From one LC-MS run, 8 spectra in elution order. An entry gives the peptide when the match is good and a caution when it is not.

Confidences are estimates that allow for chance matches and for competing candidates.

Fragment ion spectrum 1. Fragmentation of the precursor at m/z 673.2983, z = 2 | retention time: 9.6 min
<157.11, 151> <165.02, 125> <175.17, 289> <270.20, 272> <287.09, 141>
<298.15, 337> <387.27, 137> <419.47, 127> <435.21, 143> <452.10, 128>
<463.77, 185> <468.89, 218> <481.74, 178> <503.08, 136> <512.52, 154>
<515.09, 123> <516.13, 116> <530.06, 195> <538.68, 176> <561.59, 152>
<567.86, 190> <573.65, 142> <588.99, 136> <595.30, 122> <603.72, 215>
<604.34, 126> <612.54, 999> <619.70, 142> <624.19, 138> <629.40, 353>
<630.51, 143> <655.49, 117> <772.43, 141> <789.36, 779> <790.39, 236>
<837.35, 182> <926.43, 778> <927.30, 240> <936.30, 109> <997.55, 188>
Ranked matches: no confident match

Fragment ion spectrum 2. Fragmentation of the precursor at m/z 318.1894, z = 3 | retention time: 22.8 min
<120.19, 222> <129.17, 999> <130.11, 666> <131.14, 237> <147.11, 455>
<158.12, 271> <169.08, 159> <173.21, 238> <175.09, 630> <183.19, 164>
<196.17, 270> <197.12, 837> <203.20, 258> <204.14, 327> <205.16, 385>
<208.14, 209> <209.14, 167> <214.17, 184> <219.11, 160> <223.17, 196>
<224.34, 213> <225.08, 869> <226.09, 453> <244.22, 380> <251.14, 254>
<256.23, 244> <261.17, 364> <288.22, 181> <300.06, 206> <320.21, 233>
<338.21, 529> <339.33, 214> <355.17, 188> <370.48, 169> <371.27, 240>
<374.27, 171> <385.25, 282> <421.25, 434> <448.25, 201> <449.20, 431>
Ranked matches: {"QEGHLLKK": 0.50, "PAGTPIGALR": 0.10}
Ion assignments (top candidate): 147.11 is y1; 251.14 is y4++; 371.27 is y3-NH3

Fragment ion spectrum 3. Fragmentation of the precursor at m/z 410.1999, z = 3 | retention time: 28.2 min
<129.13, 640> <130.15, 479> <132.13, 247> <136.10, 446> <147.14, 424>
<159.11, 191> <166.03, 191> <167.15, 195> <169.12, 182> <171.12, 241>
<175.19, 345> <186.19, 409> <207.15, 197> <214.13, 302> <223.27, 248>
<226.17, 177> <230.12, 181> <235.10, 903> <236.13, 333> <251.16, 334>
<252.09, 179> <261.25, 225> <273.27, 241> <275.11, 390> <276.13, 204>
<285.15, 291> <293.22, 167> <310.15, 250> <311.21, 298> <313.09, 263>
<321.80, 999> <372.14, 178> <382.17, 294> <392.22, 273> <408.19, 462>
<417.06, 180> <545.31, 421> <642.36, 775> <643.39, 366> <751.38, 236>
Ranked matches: unidentified

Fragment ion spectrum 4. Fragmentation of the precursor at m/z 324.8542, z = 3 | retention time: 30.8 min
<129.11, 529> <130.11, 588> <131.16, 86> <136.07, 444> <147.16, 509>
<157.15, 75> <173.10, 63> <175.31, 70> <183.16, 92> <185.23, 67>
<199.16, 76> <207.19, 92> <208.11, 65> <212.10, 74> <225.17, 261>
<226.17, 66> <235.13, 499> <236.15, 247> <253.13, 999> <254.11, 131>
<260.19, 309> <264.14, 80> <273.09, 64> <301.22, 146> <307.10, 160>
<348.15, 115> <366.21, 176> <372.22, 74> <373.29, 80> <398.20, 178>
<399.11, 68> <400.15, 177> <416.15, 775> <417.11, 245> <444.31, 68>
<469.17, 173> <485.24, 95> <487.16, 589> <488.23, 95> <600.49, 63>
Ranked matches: no peptide assigned

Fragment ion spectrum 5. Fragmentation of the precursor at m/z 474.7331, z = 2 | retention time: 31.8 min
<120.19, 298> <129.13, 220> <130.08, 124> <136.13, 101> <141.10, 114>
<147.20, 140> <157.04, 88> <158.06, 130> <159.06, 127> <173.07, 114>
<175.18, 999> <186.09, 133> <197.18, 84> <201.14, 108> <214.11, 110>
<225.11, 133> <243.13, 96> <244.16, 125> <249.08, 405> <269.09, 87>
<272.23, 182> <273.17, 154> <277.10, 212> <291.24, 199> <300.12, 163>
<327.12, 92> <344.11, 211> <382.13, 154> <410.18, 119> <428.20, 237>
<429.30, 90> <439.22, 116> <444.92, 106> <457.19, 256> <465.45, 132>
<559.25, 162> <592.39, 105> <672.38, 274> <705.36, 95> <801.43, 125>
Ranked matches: no confident match

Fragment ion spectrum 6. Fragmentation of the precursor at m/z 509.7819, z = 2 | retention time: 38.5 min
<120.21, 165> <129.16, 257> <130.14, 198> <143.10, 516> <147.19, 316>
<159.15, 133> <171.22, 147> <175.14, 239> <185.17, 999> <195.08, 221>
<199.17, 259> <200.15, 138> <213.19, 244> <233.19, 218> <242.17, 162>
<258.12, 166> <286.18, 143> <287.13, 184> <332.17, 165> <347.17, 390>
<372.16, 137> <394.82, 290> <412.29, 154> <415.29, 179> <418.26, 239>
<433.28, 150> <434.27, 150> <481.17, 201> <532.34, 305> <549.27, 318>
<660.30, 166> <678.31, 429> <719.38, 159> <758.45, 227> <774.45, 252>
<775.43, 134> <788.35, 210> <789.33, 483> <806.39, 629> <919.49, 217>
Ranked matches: {"VLQEMASLK": 0.99}
Ion assignments: 147.19 is y1; 347.17 is y3; 418.26 is y4; 549.27 is y5; 678.31 is y6; 806.39 is y7; 919.49 is y8; 213.19 is b2; 129.16 is y1-H2O; 242.17 is y2-H2O; 660.30 is y6-H2O; 788.35 is y7-H2O; 789.33 is y7-NH3; 195.08 is b2-H2O; 185.17 is a2

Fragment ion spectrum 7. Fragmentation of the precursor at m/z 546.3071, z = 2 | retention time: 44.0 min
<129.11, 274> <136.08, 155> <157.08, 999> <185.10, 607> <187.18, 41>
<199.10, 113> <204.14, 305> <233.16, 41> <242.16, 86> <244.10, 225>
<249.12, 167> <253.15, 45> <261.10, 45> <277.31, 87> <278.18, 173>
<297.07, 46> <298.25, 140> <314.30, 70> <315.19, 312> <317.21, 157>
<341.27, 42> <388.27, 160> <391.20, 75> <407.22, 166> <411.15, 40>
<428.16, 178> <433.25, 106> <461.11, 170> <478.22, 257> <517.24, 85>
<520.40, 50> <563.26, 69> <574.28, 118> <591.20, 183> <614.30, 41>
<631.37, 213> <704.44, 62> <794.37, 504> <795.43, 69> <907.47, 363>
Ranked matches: no peptide assigned

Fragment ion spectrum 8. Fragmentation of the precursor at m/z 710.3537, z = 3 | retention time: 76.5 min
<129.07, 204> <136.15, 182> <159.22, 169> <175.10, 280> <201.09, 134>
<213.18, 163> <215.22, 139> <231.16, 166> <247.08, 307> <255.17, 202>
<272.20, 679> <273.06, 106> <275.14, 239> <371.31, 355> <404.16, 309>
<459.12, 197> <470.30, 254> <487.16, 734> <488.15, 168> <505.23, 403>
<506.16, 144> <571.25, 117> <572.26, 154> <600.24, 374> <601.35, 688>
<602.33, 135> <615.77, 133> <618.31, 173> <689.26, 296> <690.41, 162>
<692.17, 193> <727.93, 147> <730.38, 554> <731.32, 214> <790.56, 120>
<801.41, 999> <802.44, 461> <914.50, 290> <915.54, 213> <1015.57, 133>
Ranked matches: no peptide assigned

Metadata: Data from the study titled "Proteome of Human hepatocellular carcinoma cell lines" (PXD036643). The sample was obtained from Homo sapiens. Cells lysed in T-PER with sonication, FASP trypsin digestion, high-pH reversed-phase tip fractionation into six fractions; nanoLC C18 80-min gradient on Orbitrap Fusion Lumos, DDA with HCD and ion-trap MS2. Recorded for this sample: run type: fraction series; strain: HCCLM3; material: cultured cells; health: hepatocellular carcinoma; medium: DMEM with 10% fetal bovine serum; extract: whole-cell lysate tryptic peptides, high-pH reversed-phase fractionated; fraction: 4. The peptides come from proteins digested with trypsin. MS/MS fragmentation: HCD. The fragment scans are low resolution (about ±0.5 m/z).